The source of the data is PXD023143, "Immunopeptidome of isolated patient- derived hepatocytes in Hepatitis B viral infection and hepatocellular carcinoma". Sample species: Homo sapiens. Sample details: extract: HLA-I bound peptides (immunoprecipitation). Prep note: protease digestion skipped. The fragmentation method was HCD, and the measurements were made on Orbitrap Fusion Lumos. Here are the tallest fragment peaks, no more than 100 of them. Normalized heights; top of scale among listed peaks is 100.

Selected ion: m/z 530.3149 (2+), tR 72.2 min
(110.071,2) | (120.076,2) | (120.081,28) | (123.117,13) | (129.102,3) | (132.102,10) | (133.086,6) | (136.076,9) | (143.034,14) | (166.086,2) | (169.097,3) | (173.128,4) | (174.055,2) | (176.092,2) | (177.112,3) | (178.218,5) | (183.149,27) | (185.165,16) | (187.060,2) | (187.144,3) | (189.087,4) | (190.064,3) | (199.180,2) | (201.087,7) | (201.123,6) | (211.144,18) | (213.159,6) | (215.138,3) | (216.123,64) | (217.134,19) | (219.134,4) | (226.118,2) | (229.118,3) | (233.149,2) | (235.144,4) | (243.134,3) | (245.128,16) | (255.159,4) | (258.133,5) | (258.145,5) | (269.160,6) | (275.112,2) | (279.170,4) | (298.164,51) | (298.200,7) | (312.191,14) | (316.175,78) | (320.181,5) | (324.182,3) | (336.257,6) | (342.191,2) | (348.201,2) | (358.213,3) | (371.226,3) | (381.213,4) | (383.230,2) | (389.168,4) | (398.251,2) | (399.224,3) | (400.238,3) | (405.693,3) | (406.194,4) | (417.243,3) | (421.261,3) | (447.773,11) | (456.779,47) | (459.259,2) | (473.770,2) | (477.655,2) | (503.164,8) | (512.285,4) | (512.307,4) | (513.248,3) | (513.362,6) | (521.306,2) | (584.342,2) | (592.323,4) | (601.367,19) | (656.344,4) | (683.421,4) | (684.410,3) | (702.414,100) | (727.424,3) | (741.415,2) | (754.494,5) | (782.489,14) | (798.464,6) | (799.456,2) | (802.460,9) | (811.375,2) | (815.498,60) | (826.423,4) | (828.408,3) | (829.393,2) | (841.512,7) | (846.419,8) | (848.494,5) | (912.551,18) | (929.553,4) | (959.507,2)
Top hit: FPITAIREI
How sure: 85%
Close rivals: FPITALREI (15%)
The I/L forms fit the peaks equally well.
Formula: C50H82N12O13; Monoisotopic mass: 1058.6124 Da; Intensity explained: 40%; Observed mass: 1058.615 Da
Fragment annotation, taking the likeliest candidate:
F immonium: 120.081
y1: 132.102
a2: 217.134
y2-H2O: 243.134
b2: 245.128
internal PIT: 312.191
b3: 358.213
internal PITA: 383.230
y3: 417.243
y8-H2O 2+: 447.773
y8 2+: 456.779
b4: 459.259
b5-H2O: 512.285
parent-H2O 2+: 521.306
y5-NH3: 584.342
y5: 601.367
y6-H2O: 684.410
y6: 702.414
y7-NH3: 798.464
y7: 815.498
y8: 912.551